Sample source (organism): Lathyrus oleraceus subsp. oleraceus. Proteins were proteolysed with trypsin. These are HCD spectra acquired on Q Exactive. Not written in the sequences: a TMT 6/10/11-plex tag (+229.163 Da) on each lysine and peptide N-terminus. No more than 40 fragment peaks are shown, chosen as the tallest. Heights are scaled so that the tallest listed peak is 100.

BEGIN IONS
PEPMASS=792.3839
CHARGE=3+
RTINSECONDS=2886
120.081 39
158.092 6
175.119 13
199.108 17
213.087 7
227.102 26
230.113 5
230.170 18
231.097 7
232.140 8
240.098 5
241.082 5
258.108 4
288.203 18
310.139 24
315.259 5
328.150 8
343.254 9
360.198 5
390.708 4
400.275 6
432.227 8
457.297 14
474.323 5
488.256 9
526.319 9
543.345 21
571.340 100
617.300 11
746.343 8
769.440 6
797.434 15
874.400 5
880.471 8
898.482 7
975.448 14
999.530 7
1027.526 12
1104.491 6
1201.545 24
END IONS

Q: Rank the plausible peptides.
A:
* LGGNPETEFPETQEEQQGR 99%

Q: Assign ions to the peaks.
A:
- 571.340: b4
- 120.081: immonium F
- 227.102: int. PE
- 1201.545: y10
- 310.139: int. PET-H2O
- 543.345: a4
- 230.170: cleaved tag
- 199.108: int. PE-CO
- 797.434: b6
- 975.448: y8
- 457.297: b3
- 175.119: y1
- 1027.526: b8
- 617.300: y5
- 343.254: b1
- 488.256: y4
- 880.471: b7-H2O
- 232.140: y2
- 746.343: y6
- 328.150: int. PET
- 898.482: b7
- 231.097: int. ET
- 999.530: a8
- 213.087: int. ET-H2O
- 769.440: a6
- 158.092: y1-NH3
- 400.275: b2
- 1104.491: y9
- 240.098: int. QE-H2O
- 360.198: y3
- 315.259: a1
- 874.400: y7
- 230.113: int. TQ
- 258.108: int. QE

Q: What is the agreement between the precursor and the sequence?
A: theoretical_mz=792.3819; error=+2.5 ppm.

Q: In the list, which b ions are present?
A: b1, b2, b3, b4, b6, b7 and b8.

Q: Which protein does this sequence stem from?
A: Legumin J (LEGJ, P05692, Pisum sativum), residues 187 to 205 (other genes whose proteins hold it: 4).